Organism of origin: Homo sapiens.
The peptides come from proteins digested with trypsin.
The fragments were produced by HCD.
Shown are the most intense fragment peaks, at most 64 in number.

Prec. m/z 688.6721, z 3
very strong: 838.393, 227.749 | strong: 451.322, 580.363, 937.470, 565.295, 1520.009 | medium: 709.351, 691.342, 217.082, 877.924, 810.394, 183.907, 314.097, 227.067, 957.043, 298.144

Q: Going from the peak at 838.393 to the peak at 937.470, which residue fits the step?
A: The distance between the peaks is 99.077, which fits the residue mass of valine (V), 99.068.

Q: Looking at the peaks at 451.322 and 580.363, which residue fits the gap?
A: The peaks are 129.041 apart, matching glutamate (E) with residue mass 129.043.

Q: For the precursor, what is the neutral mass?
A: Using (m/z − 1.00728) × 3, the mass is 2062.994 Da.

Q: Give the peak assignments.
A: [(451.322, "y1"), (580.363, "y2"), (565.295, "b2"), (709.351, "b4"), (838.393, "b5"), (937.470, "b6"), (691.342, "b4-H2O"), (810.394, "a5"), (217.082, "int. SE")]

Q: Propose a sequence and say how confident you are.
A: [TMTpro]-EMGSEVSEDSEEK[TMTpro] (almost certain, 99%)

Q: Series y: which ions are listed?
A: y1 and y2.

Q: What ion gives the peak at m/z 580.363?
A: mz=580.363; ion=y2; description=the last 2 residues (EK), charge 1+